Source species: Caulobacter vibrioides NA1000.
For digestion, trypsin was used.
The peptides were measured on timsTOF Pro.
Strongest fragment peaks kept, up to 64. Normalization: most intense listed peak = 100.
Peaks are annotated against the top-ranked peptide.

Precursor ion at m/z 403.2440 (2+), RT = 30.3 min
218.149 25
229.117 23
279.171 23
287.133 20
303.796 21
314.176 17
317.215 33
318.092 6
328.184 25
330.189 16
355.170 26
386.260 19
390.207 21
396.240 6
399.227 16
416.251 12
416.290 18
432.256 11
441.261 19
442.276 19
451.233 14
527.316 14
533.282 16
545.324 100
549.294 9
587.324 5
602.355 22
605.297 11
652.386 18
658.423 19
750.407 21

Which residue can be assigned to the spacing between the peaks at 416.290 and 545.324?
The peaks are 129.034 apart, matching glutamate (E) with residue mass 129.043.

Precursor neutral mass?
The expression (m/z − 1.00728) × 2 evaluates to 804.473 Da.

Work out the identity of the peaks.
545.324: y5, 317.215: y3, 218.149: y2, 390.207: b3, 658.423: y6, 416.290: y4, 399.227: internal EVVA, 527.316: y5-H2O

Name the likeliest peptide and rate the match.
FLEVVAK (confidence 99%)

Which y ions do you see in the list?
y2, y3, y4, y5 and y6.

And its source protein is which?
Ribosomal RNA small subunit methyltransferase G (rsmG, B8GW32), residues 116 to 122.

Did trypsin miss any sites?
The peptide contains none.

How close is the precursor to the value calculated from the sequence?
The m/z calculates to 403.2445, so the error is -1.4 ppm.